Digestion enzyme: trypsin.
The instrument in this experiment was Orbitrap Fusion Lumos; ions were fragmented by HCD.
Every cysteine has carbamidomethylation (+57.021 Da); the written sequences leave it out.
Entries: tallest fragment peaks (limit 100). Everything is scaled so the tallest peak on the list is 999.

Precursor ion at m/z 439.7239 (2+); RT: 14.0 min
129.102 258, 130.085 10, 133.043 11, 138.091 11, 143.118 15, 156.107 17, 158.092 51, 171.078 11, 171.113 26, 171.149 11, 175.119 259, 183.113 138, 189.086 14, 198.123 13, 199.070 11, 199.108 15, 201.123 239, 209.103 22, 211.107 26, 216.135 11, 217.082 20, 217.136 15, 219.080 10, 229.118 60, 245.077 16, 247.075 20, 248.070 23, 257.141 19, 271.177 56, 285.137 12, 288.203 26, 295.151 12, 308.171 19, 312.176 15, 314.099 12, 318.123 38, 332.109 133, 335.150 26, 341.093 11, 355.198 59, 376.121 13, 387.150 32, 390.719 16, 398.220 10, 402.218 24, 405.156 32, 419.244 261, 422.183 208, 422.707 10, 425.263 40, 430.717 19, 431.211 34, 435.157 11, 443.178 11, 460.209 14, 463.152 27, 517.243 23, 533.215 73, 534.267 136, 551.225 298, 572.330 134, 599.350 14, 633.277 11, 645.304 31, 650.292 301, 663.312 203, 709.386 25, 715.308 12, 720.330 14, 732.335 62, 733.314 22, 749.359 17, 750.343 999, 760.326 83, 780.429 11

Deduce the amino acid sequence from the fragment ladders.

The precursor has m/z 439.7239 and charge 2+, which gives a neutral mass of 877.433 Da.

y ladder, starting at 19.018 for water plus a proton, read from the C-terminus:
y1 175.119: +156.101 = R
y2 288.203: +113.084 = L/I
y3 419.244: +131.041 = M
y4 534.267: +115.023 = D
y5 663.312: +129.045 = E
y6 750.343: +87.031 = S
Remainder from the last y ion to MH+: 128.10 = K

Beginning at a proton (1.007), read the b ions from the N-terminus:
b2 216.135: +215.128 = a gap that may be K + S (this step gives no order)
b4 460.209: +244.074 = a gap that may be D + E, or M(+15.99) + P (this step gives no order)
From the last b ion up to MH+ less water: 400.22 = a stretch of undetermined residues

The peptide that matches is KSEDMLR, with a calculated mass of 877.433 Da. The steps do not tell L from I, so the letters chosen there are not shown by the ladders.

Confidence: 99%
Identified fragments:
158.092 → y1-NH3
175.119 → y1
189.086 → int. SE-CO
198.123 → b2-H2O
199.070 → int. SE-H2O
199.108 → b2-NH3
216.135 → b2
217.082 → int. SE
219.080 → int. DM-CO
245.077 → int. ED
247.075 → int. DM
271.177 → y2-NH3
288.203 → y2
314.099 → int. SED-H2O
332.109 → int. SED
402.218 → y3-NH3
419.244 → y3
430.717 → precursor-H2O++
431.211 → precursor-NH3++
443.178 → b4-NH3
460.209 → b4
463.152 → int. SEDM
517.243 → y4-NH3
534.267 → y4
645.304 → y5-H2O
663.312 → y5
732.335 → y6-H2O
733.314 → y6-NH3
750.343 → y6
Likely interfering peptide: VAHFIHR, 2+, precursor 440.25. Ions: b2 171.113, b3 308.171, y2 312.176, y3 425.263, y4 572.330, y5 709.386, y6 780.429